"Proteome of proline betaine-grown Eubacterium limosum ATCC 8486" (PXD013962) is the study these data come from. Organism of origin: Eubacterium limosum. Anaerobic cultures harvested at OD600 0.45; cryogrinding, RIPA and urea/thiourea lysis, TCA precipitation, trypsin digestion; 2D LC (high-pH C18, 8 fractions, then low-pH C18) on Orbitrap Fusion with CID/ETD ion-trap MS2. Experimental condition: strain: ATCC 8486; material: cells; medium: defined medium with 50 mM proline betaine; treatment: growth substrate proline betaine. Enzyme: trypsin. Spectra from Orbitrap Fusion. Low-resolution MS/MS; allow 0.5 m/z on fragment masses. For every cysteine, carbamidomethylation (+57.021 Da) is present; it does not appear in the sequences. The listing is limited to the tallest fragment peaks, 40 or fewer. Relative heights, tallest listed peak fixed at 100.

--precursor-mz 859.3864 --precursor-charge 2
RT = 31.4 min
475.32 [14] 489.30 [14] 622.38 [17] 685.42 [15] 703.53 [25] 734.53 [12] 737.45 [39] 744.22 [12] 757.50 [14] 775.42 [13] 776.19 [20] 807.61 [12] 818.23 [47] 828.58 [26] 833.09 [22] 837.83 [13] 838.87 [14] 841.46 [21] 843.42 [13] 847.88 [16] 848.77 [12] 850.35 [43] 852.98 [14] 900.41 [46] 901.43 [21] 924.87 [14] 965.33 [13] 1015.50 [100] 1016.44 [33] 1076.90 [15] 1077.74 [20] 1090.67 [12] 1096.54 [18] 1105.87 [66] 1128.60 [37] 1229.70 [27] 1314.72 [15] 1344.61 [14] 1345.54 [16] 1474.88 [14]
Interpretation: MLEDTLDYDFAQEK
ID confidence: almost certain, 99%
Runners-up: n/a
PTMs: none
Chemical formula: C75H112N16O28S
Calculated monoisotopic mass: 1716.7553 Da
Precursor mass error: +1.7 ppm
Matched intensity: 57%
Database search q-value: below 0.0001
From protein: protein adenylyltransferase (B2M23_16575, A0AAC9W4L1)
Protein's organism: Eubacterium limosum
Measured neutral mass: 1716.758 Da
Order not fixed by the main ion series: M1-E3, Q12-K14
Fragment annotation:
475.32 [14][y4] 489.30 [14][b4] 622.38 [17][y5] 685.42 [15][b6-H2O] 703.53 [25][b6] 734.53 [12][none] 737.45 [39][y6] 744.22 [12][none] 757.50 [14][none] 775.42 [13][none] 776.19 [20][none] 807.61 [12][none] 818.23 [47][b7] 828.58 [26][none] 833.09 [22][none] 837.83 [13][none] 838.87 [14][none] 841.46 [21][none] 843.42 [13][none] 847.88 [16][none] 848.77 [12][none] 850.35 [43][p-H2O++] 852.98 [14][none] 900.41 [46][y7] 901.43 [21][y7 isotope] 924.87 [14][none] 965.33 [13][none] 1015.50 [100][y8] 1016.44 [33][y8 isotope] 1076.90 [15][none] 1077.74 [20][none] 1090.67 [12][none] 1096.54 [18][b9] 1105.87 [66][none] 1128.60 [37][y9] 1229.70 [27][y10] 1314.72 [15][b11] 1344.61 [14][y11] 1345.54 [16][none] 1474.88 [14][none]